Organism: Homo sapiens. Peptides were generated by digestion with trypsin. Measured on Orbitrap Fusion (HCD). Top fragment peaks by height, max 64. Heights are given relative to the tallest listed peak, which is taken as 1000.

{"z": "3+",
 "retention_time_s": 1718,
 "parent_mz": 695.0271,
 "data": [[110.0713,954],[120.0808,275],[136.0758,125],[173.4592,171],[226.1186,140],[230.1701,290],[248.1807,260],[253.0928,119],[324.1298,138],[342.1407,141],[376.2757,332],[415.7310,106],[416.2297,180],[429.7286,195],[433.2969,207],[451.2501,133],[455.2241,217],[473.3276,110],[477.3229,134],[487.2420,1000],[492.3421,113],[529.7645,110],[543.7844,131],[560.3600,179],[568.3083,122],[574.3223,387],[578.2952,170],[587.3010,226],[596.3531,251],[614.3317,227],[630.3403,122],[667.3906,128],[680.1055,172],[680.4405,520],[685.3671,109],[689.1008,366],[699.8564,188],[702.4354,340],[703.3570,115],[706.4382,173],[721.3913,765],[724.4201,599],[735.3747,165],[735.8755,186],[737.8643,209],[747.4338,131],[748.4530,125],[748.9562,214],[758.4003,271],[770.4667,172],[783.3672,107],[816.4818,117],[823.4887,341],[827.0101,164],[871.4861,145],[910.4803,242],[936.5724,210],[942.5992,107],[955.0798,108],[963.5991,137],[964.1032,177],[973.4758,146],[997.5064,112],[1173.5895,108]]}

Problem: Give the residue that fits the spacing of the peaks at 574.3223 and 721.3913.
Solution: The spacing comes out at 147.0690. That corresponds to phenylalanine (F), residue mass 147.0684.

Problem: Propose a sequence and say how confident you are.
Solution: {"(+229.16)-C(+57.02)LAFHDISPQAPTHFL": 0.99}

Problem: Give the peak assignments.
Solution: b6(2+) (487.2420); immonium H (110.0713); b4 (721.3913); b3 (574.3223); intact tag (230.1701); immonium F (120.0808); y8 (910.4803); y5 (614.3317); b8(2+) (587.3010); b5(2+) (429.7286); b10(2+) (699.8564); b11(2+)+i (735.8755); y3 (416.2297); b8-H2O(2+) (578.2952); b11(2+) (735.3747); b6 (973.4758); b7(2+) (543.7844); y9 (997.5064); y6 (685.3671); b8 (1173.5895)

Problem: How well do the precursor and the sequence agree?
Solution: m/z calculated: 695.0259. Resulting error: +1.7 ppm.

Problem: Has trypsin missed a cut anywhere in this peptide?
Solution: Zero missed sites.

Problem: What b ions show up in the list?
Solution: b3, b4, b5, b6, b7, b8, b10 and b11.